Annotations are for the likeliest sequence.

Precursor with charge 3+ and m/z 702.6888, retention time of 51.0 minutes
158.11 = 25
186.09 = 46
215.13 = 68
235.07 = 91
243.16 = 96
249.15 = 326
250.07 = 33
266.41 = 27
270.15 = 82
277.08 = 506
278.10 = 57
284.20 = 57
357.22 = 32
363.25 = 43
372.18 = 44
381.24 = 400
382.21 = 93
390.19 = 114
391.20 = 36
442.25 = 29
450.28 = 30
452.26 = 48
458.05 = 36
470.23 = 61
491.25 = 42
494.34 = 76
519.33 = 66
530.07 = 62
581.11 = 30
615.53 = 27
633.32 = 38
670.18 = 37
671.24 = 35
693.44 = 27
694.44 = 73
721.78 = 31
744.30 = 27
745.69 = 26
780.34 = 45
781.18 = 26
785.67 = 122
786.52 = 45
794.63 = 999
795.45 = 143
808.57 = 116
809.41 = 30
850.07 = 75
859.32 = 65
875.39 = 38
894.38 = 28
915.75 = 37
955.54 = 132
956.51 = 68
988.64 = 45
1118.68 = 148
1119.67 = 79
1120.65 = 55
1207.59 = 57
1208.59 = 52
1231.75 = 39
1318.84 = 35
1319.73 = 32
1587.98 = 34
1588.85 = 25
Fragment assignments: a2 at 249.15, b2 at 277.08, y2 at 284.20, y3-H2O at 363.25, b3-H2O at 372.18, y3 at 381.24, y3 13C at 382.21, b3 at 390.19, b3 13C at 391.20, a4 at 491.25, y4 at 494.34, b4 at 519.33, y6 at 694.44, y14-H2O 2+ at 785.67, y14 2+ at 794.63, y7 at 808.57, y7 13C at 809.41, y15-H2O 2+ at 850.07, b8 at 875.39, y8 at 955.54, y8 13C at 956.51, y9 at 1118.68, y9 13C at 1119.67, y10 at 1231.75, y11 at 1318.84, y11 13C at 1319.73
Call: FELEPGDSLYFNSLLPHK
Probability: 99%
Next best: none close
Chemical formula: C99H144N22O29 | Theoretical neutral mass: 2105.0470 Da | Intensity explained: 68% | Cleavages seen: 12 of 17 | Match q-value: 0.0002 | Organism: Ruminiclostridium cellulolyticum | Precursor neutral mass: 2105.045 Da

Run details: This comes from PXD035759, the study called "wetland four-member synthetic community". Recorded for this sample: organism: Ruminiclostridium cellulolyticum + Desulfovibrio vulgaris + Methanospirillum hungatei + Methanosaeta concilii; strain: H10 + Hildenborough + JF-1 + GP6; material: cells (quad-culture cell pellet); medium: modified VM medium with 10 g/L cellulose. Cleavage enzyme: trypsin. MS instrument: LTQ Orbitrap Elite | fragmentation: HCD. Low-resolution MS/MS; allow 0.5 m/z on fragment masses.